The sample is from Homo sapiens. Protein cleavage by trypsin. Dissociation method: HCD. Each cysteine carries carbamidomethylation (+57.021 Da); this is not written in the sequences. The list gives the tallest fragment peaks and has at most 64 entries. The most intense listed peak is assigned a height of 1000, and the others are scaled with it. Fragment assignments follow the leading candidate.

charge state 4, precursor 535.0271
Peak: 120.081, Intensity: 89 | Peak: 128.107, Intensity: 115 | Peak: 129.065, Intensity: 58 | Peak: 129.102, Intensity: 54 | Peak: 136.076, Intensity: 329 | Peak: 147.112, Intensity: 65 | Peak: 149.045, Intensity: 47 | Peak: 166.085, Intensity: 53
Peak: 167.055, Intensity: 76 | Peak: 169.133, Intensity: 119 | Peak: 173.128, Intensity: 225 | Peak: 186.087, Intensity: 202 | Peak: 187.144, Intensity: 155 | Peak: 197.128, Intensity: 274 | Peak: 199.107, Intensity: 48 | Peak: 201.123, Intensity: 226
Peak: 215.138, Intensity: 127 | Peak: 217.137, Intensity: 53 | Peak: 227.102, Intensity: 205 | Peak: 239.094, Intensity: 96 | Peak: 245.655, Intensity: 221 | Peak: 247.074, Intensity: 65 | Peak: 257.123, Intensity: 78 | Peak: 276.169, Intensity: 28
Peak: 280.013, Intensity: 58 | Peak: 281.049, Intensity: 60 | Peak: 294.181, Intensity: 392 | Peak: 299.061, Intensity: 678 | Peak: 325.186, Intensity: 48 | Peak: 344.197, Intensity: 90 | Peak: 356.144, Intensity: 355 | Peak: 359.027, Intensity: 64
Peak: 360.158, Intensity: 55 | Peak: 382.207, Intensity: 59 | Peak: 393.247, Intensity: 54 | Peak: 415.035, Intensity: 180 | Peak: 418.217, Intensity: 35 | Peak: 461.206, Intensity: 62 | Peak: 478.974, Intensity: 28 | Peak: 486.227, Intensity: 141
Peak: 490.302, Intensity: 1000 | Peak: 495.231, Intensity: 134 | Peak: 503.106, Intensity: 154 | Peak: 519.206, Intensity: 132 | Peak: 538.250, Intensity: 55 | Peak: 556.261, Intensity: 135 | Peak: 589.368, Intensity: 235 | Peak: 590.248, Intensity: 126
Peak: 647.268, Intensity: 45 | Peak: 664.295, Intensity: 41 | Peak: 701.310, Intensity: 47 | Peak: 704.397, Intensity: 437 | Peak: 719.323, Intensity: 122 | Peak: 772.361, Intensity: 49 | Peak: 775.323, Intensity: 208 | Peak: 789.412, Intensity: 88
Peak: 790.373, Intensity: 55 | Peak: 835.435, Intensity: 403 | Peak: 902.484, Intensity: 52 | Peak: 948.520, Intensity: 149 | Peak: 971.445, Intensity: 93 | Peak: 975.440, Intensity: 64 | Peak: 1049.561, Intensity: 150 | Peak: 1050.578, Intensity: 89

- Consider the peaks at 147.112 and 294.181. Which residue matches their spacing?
  The distance between the peaks is 147.069, which fits the residue mass of phenylalanine (F), 147.068.

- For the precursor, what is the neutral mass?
  2136.079 Da [(m/z − 1.00728) × 4].

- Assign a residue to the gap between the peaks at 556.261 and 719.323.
  Measured gap 163.062 versus residue mass 163.063: a match to tyrosine (Y).

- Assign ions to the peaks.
  147.112 y1 | 294.181 y2 | 393.247 y3 | 197.128 y3++ | 490.302 y4 | 245.655 y4++ | 589.368 y5 | 704.397 y6 | 835.435 y7 | 948.520 y8 | 1049.561 y9 | 201.123 b2 | 556.261 b5 | 719.323 b6 | 975.440 b9 | 129.102 y1-H2O | 276.169 y2-H2O | 538.250 b5-H2O | 701.310 b6-H2O | 173.128 a2 | 129.065 AG internal | 186.087 GQ internal | 187.144 IT-CO internal | 199.107 TP internal | 215.138 IT internal | 227.102 PE internal | 247.074 MD internal | 257.123 AGQ internal | 344.197 PVF internal | 356.144 PEE internal | 360.158 LMD internal | 461.206 TLMD internal | 519.206 PEEY internal | 590.248 PEEYA internal | 647.268 PEEYAG internal | 120.081 imm. F | 136.076 imm. Y

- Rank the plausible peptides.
  VTPEEYAGQITLMDVPVFK
Assignment confidence: very strong